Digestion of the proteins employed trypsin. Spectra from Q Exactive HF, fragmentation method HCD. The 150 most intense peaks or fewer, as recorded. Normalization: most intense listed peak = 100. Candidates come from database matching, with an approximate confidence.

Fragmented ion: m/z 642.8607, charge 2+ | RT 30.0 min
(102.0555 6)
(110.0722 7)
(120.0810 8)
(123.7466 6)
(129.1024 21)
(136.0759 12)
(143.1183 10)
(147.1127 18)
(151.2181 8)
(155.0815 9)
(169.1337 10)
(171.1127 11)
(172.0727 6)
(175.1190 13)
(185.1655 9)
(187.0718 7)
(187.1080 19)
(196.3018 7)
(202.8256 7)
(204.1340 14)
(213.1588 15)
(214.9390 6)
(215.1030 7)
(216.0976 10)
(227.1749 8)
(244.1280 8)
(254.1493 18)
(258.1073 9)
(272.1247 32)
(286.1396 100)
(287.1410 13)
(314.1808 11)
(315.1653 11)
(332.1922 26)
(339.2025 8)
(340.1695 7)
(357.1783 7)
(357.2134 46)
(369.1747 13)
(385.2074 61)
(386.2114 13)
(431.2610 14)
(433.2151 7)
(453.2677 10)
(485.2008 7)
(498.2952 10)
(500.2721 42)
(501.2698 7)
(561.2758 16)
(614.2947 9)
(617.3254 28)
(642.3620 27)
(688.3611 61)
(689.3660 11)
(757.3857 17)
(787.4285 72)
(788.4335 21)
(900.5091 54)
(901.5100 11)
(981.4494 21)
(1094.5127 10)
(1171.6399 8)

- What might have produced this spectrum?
  IGDVIVAGEVQGK (almost certain, 99%)

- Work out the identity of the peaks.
  102.0555 [immonium E], 129.1024 [y1-H2O], 143.1183 [a2], 147.1127 [y1], 171.1127 [b2], 185.1655 [internal-VI-CO], 187.0718 [internal-GE], 187.1080 [y2-NH3], 204.1340 [y2], 213.1588 [internal-VI], 215.1030 [internal-DV], 258.1073 [internal-AGE], 272.1247 [internal-GDV], 286.1396 [b3], 287.1410 [b3 M+1], 314.1808 [y3-H2O], 315.1653 [y3-NH3], 332.1922 [y3], 357.1783 [internal-EVQ], 357.2134 [a4], 385.2074 [b4], 386.2114 [b4 M+1], 431.2610 [y4], 498.2952 [b5], 617.3254 [y6], 688.3611 [y7], 689.3660 [y7 M+1], 787.4285 [y8], 788.4335 [y8 M+1], 900.5091 [y9], 901.5100 [y9 M+1], 1171.6399 [y12]

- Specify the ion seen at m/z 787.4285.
  That peak, m/z 787.4285, is y8: the last 8 residues (VAGEVQGK), charge 1+.

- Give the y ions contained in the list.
  y1, y2, y3, y4, y6, y7, y8, y9 and y12.